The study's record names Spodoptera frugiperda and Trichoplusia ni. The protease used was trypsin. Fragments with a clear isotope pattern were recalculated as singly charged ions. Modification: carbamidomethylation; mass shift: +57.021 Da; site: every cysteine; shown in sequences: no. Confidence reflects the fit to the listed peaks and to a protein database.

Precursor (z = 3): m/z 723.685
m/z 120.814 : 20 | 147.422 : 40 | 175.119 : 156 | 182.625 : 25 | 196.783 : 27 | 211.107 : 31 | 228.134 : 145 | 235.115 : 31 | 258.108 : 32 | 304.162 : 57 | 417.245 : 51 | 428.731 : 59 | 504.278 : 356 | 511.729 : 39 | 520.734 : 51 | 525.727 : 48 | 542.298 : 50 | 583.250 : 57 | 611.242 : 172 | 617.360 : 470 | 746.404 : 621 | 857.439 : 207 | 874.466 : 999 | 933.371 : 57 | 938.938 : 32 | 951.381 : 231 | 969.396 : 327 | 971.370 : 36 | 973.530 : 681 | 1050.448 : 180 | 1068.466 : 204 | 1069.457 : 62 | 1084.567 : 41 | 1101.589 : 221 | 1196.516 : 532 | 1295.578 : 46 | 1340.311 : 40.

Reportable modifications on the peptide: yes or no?
No, nothing to report.

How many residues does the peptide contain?
20 residues.

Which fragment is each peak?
[(175.12, "y1+ +R"), (304.16, "y2+ +E"), (417.25, "y3+ +I"), (504.28, "y4+ +S"), (617.36, "y5+ +L"), (746.40, "y6+ +E"), (874.47, "y7+ +Q"), (973.53, "y8+ +V"), (1101.59, "y9+ +Q"), (611.24, "b6+"), (969.40, "b10+"), (1068.47, "b11+ +V"), (1196.52, "b12+ +Q"), (1295.58, "b13+ +V"), (857.44, "y7-NH3+"), (428.73, "y7-H2O++"), (1084.57, "y9-NH3+"), (542.30, "y9-H2O++"), (951.38, "b10-H2O+"), (1050.45, "b11-H2O+"), (525.73, "b11-H2O++"), (583.25, "a6+"), (228.13, "internal VQ"), (258.11, "internal QE")]

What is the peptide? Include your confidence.
GTEDAHPSSSVQVQELSIER - 99%

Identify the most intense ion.
The peak at m/z 874.466 belongs to y7+, i.e. the last 7 residues (QELSIER), charge 1+.

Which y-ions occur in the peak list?
y1, y2, y3, y4, y5, y6, y7, y8 and y9.

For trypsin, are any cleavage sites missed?
Missed sites: 0.

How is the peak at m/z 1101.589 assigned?
That's y9+ at m/z 1101.589, in other words the last 9 residues (QVQELSIER), charge 1+.